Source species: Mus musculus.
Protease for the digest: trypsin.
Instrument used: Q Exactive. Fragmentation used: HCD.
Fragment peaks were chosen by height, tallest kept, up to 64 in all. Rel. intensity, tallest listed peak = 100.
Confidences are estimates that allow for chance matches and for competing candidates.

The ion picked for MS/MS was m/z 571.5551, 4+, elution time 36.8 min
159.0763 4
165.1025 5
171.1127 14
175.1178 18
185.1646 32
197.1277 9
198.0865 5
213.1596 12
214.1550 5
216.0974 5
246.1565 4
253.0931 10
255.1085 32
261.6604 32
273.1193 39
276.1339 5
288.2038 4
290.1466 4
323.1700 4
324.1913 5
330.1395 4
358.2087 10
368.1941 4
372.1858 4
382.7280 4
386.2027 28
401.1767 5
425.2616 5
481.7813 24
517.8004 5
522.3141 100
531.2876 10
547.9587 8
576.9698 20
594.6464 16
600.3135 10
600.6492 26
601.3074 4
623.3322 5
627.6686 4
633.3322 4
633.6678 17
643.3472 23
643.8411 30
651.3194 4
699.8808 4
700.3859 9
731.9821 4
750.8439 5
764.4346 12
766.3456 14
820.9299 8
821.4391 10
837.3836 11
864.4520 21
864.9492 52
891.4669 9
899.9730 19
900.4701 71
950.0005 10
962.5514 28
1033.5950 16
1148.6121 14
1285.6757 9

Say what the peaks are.
159.0763 [internal AS], 171.1127 [internal VA], 175.1178 [y1], 185.1646 [internal LV-CO], 198.0865 [internal SQ-H2O], 213.1596 [internal LV], 216.0974 [internal SQ], 253.0931 [internal HD], 255.1085 [b3-H2O], 261.6604 [y4^2+], 273.1193 [b3], 288.2038 [y2], 330.1395 [internal SNQ], 358.2087 [a4], 368.1941 [b4-H2O], 372.1858 [internal VASN], 382.7280 [y5^2+], 386.2027 [b4], 401.1767 [internal ASNQ], 425.2616 [y3], 481.7813 [y7^2+], 522.3141 [y4], 600.3135 [y15^3+], 633.3322 [y16^3+], 643.3472 [b7], 699.8808 [y11^2+], 820.9299 [y13^2+], 864.4520 [y14^2+], 891.4669 [y15-NH3^2+], 899.9730 [y15^2+], 962.5514 [y7], 1033.5950 [y8], 1148.6121 [y9], 1285.6757 [y10]

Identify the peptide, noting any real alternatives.
GSQLVASNQLHDAPTK(gg)PHIR
Chance of being right: 99%

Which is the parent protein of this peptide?
Sialoadhesin (Siglec1, Q62230), residues 1567 to 1586.

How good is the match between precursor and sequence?
theoretical_mz=571.5543; error=+1.5 ppm.

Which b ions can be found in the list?
b3, b4 and b7.

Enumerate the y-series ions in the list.
y1, y2, y3, y4, y5, y7, y8, y9, y10, y11, y13, y14, y15 and y16.